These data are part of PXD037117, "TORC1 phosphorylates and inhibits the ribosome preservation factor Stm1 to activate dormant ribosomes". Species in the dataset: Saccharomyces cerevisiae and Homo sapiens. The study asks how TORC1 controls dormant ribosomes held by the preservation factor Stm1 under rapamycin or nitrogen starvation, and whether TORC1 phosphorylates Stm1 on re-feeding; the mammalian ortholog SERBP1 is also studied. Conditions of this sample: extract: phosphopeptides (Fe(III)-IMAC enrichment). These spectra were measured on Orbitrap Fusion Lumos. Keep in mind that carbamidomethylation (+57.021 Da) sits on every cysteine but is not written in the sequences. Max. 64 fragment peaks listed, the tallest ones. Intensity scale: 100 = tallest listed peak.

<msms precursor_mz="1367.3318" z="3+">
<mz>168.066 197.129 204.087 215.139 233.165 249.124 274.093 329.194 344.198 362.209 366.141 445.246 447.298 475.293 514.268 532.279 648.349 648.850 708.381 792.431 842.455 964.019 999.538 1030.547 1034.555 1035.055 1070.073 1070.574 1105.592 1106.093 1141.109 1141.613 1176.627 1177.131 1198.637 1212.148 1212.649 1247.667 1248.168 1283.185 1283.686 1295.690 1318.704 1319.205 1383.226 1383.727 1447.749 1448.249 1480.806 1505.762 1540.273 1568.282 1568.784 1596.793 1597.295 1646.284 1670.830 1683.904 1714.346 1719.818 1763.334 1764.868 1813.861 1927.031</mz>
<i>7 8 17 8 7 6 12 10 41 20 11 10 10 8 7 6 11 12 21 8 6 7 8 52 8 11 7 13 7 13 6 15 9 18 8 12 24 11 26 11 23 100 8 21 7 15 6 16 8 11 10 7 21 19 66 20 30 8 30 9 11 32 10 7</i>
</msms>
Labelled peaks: b2-H2O at 197.129, b2 at 215.139, int. TF at 249.124, y3 at 329.194, b3-H2O at 344.198, b3 at 362.209, a4 at 447.298, b4 at 475.293, y14^2+ at 648.349, y14^2+ isotope at 648.850, y8 at 708.381, b7-H2O at 792.431, y11 at 1030.547, y23^2+ at 1034.555, y23^2+ isotope at 1035.055, y24^2+ at 1070.073, y24^2+ isotope at 1070.574, y25^2+ at 1105.592, y25^2+ isotope at 1106.093, y26^2+ at 1141.109, y26^2+ isotope at 1141.613, y27^2+ at 1176.627, y27^2+ isotope at 1177.131, y13 at 1198.637, y28^2+ at 1212.148, y28^2+ isotope at 1212.649, y29^2+ at 1247.667, y29^2+ isotope at 1248.168, y30^2+ at 1283.185, y30^2+ isotope at 1283.686, y14 at 1295.690, y31^2+ at 1318.704, y31^2+ isotope at 1319.205, y32^2+ at 1383.226, y32^2+ isotope at 1383.727, y33^2+ at 1447.749, y33^2+ isotope at 1448.249, y16 at 1480.806, y36-H3PO4^2+ at 1568.282, y36-H3PO4^2+ isotope at 1568.784, y37-H3PO4^2+ at 1596.793, y37-H3PO4^2+ isotope at 1597.295
Best candidate: ITFITSFGGS[Phospho]DEEAAAAAAAAAASGVTTGKPPAPPQPGGPAPGR
Est. probability: 90%
Also possible: ITFITS[Phospho]FGGSDEEAAAAAAAAAASGVTTGKPPAPPQPGGPAPGR (10%)
The site of the modification is ambiguous.
Calculated monoisotopic mass: 4098.9688 Da
Bonds covered: 20 of 43